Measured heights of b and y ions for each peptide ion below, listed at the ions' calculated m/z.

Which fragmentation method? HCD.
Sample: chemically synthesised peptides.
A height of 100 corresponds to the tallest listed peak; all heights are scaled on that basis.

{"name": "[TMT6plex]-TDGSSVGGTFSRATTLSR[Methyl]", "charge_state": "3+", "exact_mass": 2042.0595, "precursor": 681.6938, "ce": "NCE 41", "peak_list": {"189.135": [100, "y(1)"], "276.167": [11, "y(2)"], "331.218": [25, "b(1)"], "389.251": [8, "y(3)"], "409.746": [3, "y(7)²⁺"], "446.245": [47, "b(2)"], "453.262": [6, "y(8)²⁺"], "490.298": [12, "y(4)"], "503.266": [11, "b(3)"], "526.796": [5, "y(9)²⁺"], "577.320": [4, "y(10)²⁺"], "590.298": [23, "b(4)"], "591.346": [18, "y(5)"], "605.831": [4, "y(11)²⁺"], "634.341": [16, "y(12)²⁺"], "662.383": [38, "y(6)"], "677.330": [62, "b(5)"], "683.875": [11, "y(13)²⁺"], "691.349": [6, "b(12)²⁺"], "727.392": [12, "y(14)²⁺"], "770.908": [4, "y(15)²⁺"], "776.399": [22, "b(6)"], "777.391": [14, "b(14)²⁺"], "799.418": [88, "y(16)²⁺"], "827.915": [10, "b(15)²⁺"], "833.420": [19, "b(7)"], "856.932": [13, "y(17)²⁺"], "884.457": [6, "b(16)²⁺"], "890.442": [22, "b(8)"], "927.973": [17, "b(17)²⁺"], "991.489": [18, "b(9)"], "1138.558": [3, "b(10)"]}}

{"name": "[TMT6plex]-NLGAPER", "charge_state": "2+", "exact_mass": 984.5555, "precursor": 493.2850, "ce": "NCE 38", "peak_list": {"175.119": [100, "y(1)"], "304.162": [3, "y(2)"], "344.213": [31, "b(1)"], "401.214": [10, "y(3)"], "457.297": [14, "b(2)"], "514.319": [43, "b(3)"], "529.273": [21, "y(5)"], "585.356": [99, "b(4)"], "642.357": [16, "y(6)"], "811.451": [28, "b(6)"]}}

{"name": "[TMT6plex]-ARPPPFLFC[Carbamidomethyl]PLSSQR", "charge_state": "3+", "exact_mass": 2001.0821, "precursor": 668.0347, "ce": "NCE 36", "peak_list": {"175.119": [25, "y(1)"], "229.158": [3, "b(2)²⁺"], "277.684": [1, "b(3)²⁺"], "301.207": [3, "b(1)"], "303.178": [3, "y(2)"], "326.211": [8, "b(4)²⁺"], "344.193": [11, "y(6)²⁺"], "374.737": [11, "b(5)²⁺"], "390.210": [5, "y(3)"], "424.208": [8, "y(7)²⁺"], "448.271": [32, "b(6)²⁺"], "457.308": [12, "b(2)"], "477.242": [18, "y(4)"], "504.813": [40, "b(7)²⁺"], "578.347": [43, "b(8)²⁺"], "590.326": [13, "y(5)"], "658.363": [57, "b(9)²⁺"], "687.378": [100, "y(6)"], "706.889": [2, "b(10)²⁺"], "724.871": [7, "y(12)²⁺"], "763.431": [13, "b(11)²⁺"], "773.398": [7, "y(13)²⁺"], "806.947": [8, "b(12)²⁺"], "847.409": [45, "y(7)"], "895.535": [14, "b(6)"], "914.492": [6, "b(14)²⁺"], "994.477": [44, "y(8)"], "1008.619": [15, "b(7)"], "1107.562": [16, "y(9)"], "1155.688": [11, "b(8)"], "1254.630": [7, "y(10)"], "1315.718": [6, "b(9)"], "1351.683": [10, "y(11)"], "1448.735": [2, "y(12)"], "1545.788": [8, "y(13)"]}}

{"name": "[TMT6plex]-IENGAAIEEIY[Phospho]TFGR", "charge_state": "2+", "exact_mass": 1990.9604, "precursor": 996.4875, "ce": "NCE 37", "peak_list": {"175.119": [61, "y(1)"], "232.140": [37, "y(2)"], "343.254": [95, "b(1)"], "379.209": [24, "y(3)"], "472.297": [82, "b(2)"], "480.257": [27, "y(4)"], "586.340": [45, "b(3)"], "643.361": [39, "b(4)"], "714.398": [66, "b(5)"], "723.286": [19, "y(5)"], "785.435": [100, "b(6)"], "836.370": [34, "y(6)"], "898.520": [54, "b(7)"], "965.413": [12, "y(7)"], "1027.562": [39, "b(8)"], "1094.455": [17, "y(8)"], "1156.605": [57, "b(9)"], "1207.539": [15, "y(9)"], "1269.689": [15, "b(10)"], "1278.577": [20, "y(10)"], "1349.614": [13, "y(11)"], "1406.635": [22, "y(12)"], "1512.719": [4, "b(11)"], "1520.678": [14, "y(13)"], "1649.721": [8, "y(14)"], "1817.856": [9, "b(14)"]}}

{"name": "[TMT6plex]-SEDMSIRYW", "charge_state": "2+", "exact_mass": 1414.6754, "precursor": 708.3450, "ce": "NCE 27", "peak_list": {"205.097": [10, "y(1)"], "317.202": [8, "b(1)"], "368.160": [12, "y(2)"], "446.245": [10, "b(2)"], "524.262": [8, "y(3)"], "524.768": [79, "b(7)²⁺"], "561.272": [91, "b(3)"], "606.300": [30, "b(8)²⁺"], "692.312": [11, "b(4)"], "779.344": [26, "b(5)"], "855.418": [100, "y(6)"], "892.428": [19, "b(6)"], "970.445": [19, "y(7)"], "1099.488": [10, "y(8)"]}}

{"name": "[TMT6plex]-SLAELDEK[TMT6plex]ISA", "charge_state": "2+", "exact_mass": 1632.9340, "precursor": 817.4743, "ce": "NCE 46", "peak_list": {"317.202": [100, "b(1)"], "430.286": [68, "b(2)"], "501.323": [66, "b(3)"], "630.366": [85, "b(4)"], "647.429": [14, "y(4)"], "672.892": [5, "b(8)²⁺"], "743.450": [16, "b(5)"], "776.472": [14, "y(5)"], "858.477": [86, "b(6)"], "891.498": [5, "y(6)"], "987.520": [21, "b(7)"], "1204.662": [4, "y(9)"]}}

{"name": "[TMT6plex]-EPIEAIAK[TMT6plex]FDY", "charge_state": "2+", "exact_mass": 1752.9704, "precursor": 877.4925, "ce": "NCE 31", "peak_list": {"359.213": [84, "b(1)"], "456.266": [5, "b(2)"], "569.350": [8, "b(3)"], "655.908": [26, "b(8)²⁺"], "698.392": [23, "b(4)"], "729.442": [13, "b(9)²⁺"], "769.429": [15, "b(5)"], "786.956": [100, "b(10)²⁺"], "801.434": [17, "y(4)"], "872.472": [30, "y(5)"], "882.513": [19, "b(6)"], "953.551": [12, "b(7)"], "985.556": [13, "y(6)"], "1056.593": [24, "y(7)"], "1185.635": [14, "y(8)"], "1298.719": [6, "y(9)"], "1395.772": [94, "y(10)"]}}

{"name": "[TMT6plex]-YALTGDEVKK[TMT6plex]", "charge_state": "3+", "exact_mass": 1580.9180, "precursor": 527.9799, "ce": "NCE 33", "peak_list": {"252.689": [32, "y(2)²⁺"], "302.223": [36, "y(3)²⁺"], "366.744": [10, "y(4)²⁺"], "376.276": [100, "y(1)"], "393.234": [6, "b(1)"], "424.258": [6, "y(5)²⁺"], "452.769": [7, "y(6)²⁺"], "464.271": [21, "b(2)"], "503.293": [4, "y(7)²⁺"], "504.371": [99, "y(2)"], "559.835": [3, "y(8)²⁺"], "577.355": [35, "b(3)"], "595.353": [5, "y(9)²⁺"], "603.439": [24, "y(3)"], "678.402": [16, "b(4)"], "732.482": [6, "y(4)"], "735.424": [31, "b(5)"], "847.509": [3, "y(5)"], "850.451": [47, "b(6)"], "904.530": [3, "y(6)"], "979.493": [53, "b(7)"], "1005.578": [4, "y(7)"], "1078.562": [15, "b(8)"]}}

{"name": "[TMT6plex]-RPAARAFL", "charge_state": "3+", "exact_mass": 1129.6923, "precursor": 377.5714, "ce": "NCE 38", "peak_list": {"132.102": [68, "y(1)"], "193.639": [100, "b(1)²⁺"], "242.166": [4, "b(2)²⁺"], "277.684": [20, "b(3)²⁺"], "279.170": [24, "y(2)"], "313.203": [36, "b(4)²⁺"], "350.207": [4, "y(3)"], "373.221": [20, "y(7)²⁺"], "386.271": [24, "b(1)"], "391.253": [8, "b(5)²⁺"], "426.772": [4, "b(6)²⁺"], "506.309": [12, "y(4)"], "577.346": [52, "y(5)"], "625.398": [24, "b(4)"], "648.383": [44, "y(6)"], "745.436": [68, "y(7)"]}}

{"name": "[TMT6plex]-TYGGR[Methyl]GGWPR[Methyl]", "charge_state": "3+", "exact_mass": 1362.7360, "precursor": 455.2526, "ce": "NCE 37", "peak_list": {"189.135": [66, "y(1)"], "286.187": [44, "y(2)"], "331.218": [27, "b(1)"], "389.724": [11, "b(5)²⁺"], "435.738": [12, "y(8)²⁺"], "446.746": [20, "b(7)²⁺"], "472.267": [12, "y(3)"], "494.281": [19, "b(2)"], "517.270": [33, "y(9)²⁺"], "529.288": [24, "y(4)"], "539.785": [62, "b(8)²⁺"], "551.303": [30, "b(3)"], "586.310": [100, "y(5)"], "588.312": [12, "b(9)²⁺"], "608.324": [37, "b(4)"]}}

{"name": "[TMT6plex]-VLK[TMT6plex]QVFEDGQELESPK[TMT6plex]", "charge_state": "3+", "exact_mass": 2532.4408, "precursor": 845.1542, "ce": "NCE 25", "peak_list": {"237.168": [1, "y(2)²⁺"], "329.239": [9, "b(1)"], "376.276": [8, "y(1)"], "400.294": [5, "b(3)²⁺"], "442.323": [4, "b(2)"], "464.323": [6, "b(4)²⁺"], "473.328": [59, "y(2)"], "513.857": [23, "b(5)²⁺"], "530.298": [1, "y(7)²⁺"], "560.361": [53, "y(3)"], "587.392": [14, "b(6)²⁺"], "651.913": [28, "b(7)²⁺"], "689.403": [45, "y(4)"], "709.426": [100, "b(8)²⁺"], "737.937": [10, "b(9)²⁺"], "754.378": [2, "y(11)²⁺"], "799.581": [2, "b(3)"], "801.966": [39, "b(10)²⁺"], "802.487": [59, "y(5)"], "866.488": [73, "b(11)²⁺"], "923.030": [60, "b(12)²⁺"], "927.639": [2, "b(4)"], "931.530": [19, "y(6)"], "987.551": [73, "b(13)²⁺"], "1026.708": [4, "b(5)"], "1031.067": [49, "b(14)²⁺"], "1046.570": [3, "y(14)²⁺"], "1059.588": [3, "y(7)"], "1103.112": [12, "y(15)²⁺"], "1116.610": [46, "y(8)"], "1173.776": [3, "b(6)"], "1231.637": [11, "y(9)"], "1302.819": [2, "b(7)"], "1360.679": [5, "y(10)"], "1417.846": [2, "b(8)"], "1474.867": [2, "b(9)"], "1507.748": [7, "y(11)"]}}